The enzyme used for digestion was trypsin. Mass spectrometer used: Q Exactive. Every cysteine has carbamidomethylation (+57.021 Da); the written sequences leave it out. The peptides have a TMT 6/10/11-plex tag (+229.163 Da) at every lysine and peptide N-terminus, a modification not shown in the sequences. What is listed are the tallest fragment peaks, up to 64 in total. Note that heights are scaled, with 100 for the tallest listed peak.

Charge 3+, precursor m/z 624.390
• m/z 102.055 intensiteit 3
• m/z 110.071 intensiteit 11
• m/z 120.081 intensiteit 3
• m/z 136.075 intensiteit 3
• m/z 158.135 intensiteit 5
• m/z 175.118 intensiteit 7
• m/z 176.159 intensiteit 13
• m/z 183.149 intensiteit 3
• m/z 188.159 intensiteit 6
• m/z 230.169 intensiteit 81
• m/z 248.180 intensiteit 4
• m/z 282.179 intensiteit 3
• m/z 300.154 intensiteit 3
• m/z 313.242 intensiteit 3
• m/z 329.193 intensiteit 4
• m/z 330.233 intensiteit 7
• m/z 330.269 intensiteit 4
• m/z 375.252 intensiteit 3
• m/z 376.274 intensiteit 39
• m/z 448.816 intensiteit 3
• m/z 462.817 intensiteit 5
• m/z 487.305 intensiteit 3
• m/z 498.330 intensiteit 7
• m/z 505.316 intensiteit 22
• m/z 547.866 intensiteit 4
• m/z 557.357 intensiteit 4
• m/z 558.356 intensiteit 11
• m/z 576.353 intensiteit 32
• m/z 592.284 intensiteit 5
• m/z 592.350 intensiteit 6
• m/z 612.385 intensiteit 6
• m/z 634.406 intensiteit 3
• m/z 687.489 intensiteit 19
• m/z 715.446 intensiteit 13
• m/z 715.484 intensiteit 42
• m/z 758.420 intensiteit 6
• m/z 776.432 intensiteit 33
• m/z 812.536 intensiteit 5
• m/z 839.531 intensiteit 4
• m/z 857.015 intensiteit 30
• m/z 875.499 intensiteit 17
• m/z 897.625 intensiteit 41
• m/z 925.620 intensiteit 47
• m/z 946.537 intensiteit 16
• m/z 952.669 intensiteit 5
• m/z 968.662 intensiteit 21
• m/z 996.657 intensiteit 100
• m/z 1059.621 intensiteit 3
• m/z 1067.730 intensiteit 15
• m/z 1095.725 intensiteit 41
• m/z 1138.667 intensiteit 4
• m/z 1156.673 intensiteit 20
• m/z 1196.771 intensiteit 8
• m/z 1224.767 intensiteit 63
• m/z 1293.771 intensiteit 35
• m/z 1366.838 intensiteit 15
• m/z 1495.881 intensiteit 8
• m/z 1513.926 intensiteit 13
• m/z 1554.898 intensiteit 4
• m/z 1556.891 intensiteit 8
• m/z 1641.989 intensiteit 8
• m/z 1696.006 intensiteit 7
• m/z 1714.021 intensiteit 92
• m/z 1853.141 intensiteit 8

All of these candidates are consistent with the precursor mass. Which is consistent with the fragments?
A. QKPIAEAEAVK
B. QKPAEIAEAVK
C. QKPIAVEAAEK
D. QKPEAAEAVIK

QKPIAVEAAEK, listed as C. b and y ion matches: 11 for A, 7 for B, 17 for C and 8 for D.

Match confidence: 0.99
What each peak is:
102.055  E immonium
230.169  cleaved tag
282.179  int PIA
300.154  int AVE
330.233  a1
376.274  y1
487.305  y2-H2O
505.316  y2
576.353  y3
687.489  a2
715.484  b2
758.420  y5-H2O
776.432  y5
812.536  b3
875.499  y6
897.625  a4
925.620  b4
946.537  y7
968.662  a5
996.657  b5
1059.621  y8
1067.730  a6
1095.725  b6
1138.667  y9-H2O
1156.673  y9
1196.771  a7
1224.767  b7
1366.838  b9
1495.881  b10
1513.926  y10